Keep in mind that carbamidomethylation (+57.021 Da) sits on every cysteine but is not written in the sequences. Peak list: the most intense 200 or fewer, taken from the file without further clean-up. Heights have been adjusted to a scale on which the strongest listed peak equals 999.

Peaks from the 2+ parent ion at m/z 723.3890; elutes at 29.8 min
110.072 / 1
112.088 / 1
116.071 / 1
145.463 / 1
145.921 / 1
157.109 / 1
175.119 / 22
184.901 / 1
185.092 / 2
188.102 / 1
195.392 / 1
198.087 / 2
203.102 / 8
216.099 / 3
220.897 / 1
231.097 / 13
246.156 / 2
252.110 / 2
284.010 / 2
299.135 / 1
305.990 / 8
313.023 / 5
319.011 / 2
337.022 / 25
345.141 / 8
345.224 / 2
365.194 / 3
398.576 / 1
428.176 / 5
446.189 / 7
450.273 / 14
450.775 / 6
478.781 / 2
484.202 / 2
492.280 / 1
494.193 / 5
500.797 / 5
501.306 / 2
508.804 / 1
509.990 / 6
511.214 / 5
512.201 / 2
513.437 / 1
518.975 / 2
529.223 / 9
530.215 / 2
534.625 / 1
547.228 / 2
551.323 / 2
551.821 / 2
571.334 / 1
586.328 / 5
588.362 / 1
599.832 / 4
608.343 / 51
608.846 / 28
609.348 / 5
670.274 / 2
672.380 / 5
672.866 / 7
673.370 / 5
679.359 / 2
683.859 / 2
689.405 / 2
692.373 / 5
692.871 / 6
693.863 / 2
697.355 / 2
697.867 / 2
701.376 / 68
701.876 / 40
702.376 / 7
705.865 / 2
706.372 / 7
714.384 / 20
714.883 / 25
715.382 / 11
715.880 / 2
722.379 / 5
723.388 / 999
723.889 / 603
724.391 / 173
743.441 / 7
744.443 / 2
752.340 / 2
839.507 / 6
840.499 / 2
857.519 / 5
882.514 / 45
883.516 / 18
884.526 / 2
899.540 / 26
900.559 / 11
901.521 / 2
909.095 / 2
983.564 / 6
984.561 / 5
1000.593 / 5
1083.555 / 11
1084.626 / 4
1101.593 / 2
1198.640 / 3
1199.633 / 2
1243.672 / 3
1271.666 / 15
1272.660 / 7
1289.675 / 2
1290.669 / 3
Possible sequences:
  TENTTPITSRVAR (secure, 99%)
Modified residues: none; Calculated monoisotopic mass: 1444.7634 Da; Protein match: Nucleoside diphosphate-linked moiety X motif 6 (NUDT6, P53370); Protein positions: 257-269; Protein's organism: Homo sapiens; Order not shown by the fragments: P6-I7, S9-R10
Fragment assignments:
175.119 → y1 +R
246.156 → y2 +A
345.224 → y3 +V
588.362 → y5 +SR
689.405 → y6 +T
899.540 → y8 +PI
450.273 → y8²⁺
1000.593 → y9 +T
500.797 → y9²⁺
551.323 → y10²⁺ +T
608.343 → y11²⁺ +N
672.866 → y12²⁺ +E
231.097 → b2 +TE
345.141 → b3 +N
446.189 → b4 +T
547.228 → b5 +T
1271.666 → b12
157.109 → y1-H2O
571.334 → y5-NH3
672.380 → y6-NH3
882.514 → y8-NH3
983.564 → y9-NH3
492.280 → y9-NH3²⁺
1198.640 → y11-NH3
599.832 → y11-NH3²⁺
428.176 → b4-H2O
529.223 → b5-H2O
530.215 → b5-NH3
1083.555 → b10-H2O
203.102 → a2
1243.672 → a12
714.384 → prec-H2O²⁺
714.883 → prec-NH3²⁺
723.388 → prec²⁺
188.102 → internal NT-CO
198.087 → internal NT-H2O
216.099 → internal NT
112.088 → imm R-NH3
450.775 → y8²⁺+i
551.821 → y10²⁺+i
608.846 → y11²⁺+i
609.348 → y11²⁺+2i
673.370 → y12²⁺+i
715.382 → prec-NH3²⁺+i
715.880 → prec-NH3²⁺+2i
723.889 → prec²⁺+i
724.391 → prec²⁺+2i
883.516 → y8-NH3+i
884.526 → y8-NH3+2i
984.561 → y9-NH3+i
1199.633 → y11-NH3+i
1272.660 → b12+i

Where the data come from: In terms of species, the sample is from Homo sapiens. Digestion protease: trypsin. Fragmentation used: HCD.